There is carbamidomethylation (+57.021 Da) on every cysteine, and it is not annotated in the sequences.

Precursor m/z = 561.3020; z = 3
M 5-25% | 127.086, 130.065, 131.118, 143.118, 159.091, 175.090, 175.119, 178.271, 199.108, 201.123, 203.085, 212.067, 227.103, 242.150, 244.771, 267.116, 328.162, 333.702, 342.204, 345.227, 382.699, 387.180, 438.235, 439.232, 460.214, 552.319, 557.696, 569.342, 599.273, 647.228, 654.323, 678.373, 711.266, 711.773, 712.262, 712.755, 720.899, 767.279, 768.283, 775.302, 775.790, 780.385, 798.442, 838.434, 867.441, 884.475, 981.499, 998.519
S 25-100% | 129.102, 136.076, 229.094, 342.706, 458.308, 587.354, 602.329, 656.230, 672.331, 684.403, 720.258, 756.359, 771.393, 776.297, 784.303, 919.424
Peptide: NNVKWELNPEIVAR, near certain, 99%
Formula: C75H120N22O22 | Explained intensity: 37% | Cleavages seen: 9 of 13 | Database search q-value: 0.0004 | Protein: Large ribosomal subunit protein bL9m (Mrpl9, Q99N94) | Protein's organism: Mus musculus
Marked peaks: {"y6": 684.403, "y6++": 342.706, "y4": 458.308, "b6": 771.393, "y5": 587.354, "b2": 229.094, "immonium W": 159.091, "y3": 345.227, "b3": 328.162, "b7": 884.475, "y7": 798.442, "y6-H2O++": 333.702, "y5-H2O": 569.342, "y1": 175.119, "b7-NH3": 867.441, "b8": 998.519, "b4-NH3": 439.232, "internal-EIV": 342.204, "b2-NH3": 212.067}

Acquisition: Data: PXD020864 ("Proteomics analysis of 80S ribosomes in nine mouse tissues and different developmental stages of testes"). Source species: Mus musculus. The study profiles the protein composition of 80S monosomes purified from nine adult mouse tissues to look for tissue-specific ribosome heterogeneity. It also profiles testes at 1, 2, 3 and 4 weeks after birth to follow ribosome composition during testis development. Sample conditions: material: kidney; time: adult; extract: 80S ribosome (monosome) proteins. Enzyme used for proteolysis: trypsin. These are HCD spectra acquired on Orbitrap Fusion Lumos.